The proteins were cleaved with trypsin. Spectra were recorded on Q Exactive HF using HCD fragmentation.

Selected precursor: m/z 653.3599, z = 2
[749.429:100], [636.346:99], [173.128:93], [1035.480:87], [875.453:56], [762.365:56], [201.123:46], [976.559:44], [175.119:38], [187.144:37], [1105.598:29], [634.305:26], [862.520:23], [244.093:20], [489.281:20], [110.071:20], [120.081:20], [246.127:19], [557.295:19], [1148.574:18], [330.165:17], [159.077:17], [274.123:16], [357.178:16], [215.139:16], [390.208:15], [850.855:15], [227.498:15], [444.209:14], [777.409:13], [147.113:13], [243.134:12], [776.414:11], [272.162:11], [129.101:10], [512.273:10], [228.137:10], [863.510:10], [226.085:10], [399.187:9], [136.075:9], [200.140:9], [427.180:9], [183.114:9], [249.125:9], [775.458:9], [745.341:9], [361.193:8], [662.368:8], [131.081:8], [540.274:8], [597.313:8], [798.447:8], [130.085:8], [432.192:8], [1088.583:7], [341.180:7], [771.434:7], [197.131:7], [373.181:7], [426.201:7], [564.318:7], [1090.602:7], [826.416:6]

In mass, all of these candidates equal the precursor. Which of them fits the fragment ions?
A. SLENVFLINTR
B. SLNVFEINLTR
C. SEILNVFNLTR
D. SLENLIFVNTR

D; SLENLIFVNTR.

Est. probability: 0.99
Identified fragments:
120.08,Imm-F
173.13,a2
175.12,y1
183.11,b2-H2O
201.12,b2
215.14,internal-LE-CO
243.13,internal-LE
244.09,internal-EN
330.17,b3
357.18,internal-LEN
373.18,y3-NH3
390.21,y3
426.20,b4-H2O
427.18,b4-NH3
444.21,b4
489.28,y4
557.30,b5
636.35,y5
749.43,y6
862.52,y7
976.56,y8
1088.58,y9-NH3
1105.60,y9
Apparently also in the isolation window: SAIC(cam)IQSWWR [z=2] - b2 159.08, b3 272.16, b4 432.19, y4 634.31, y5 762.37, y6 875.45, y7 1035.48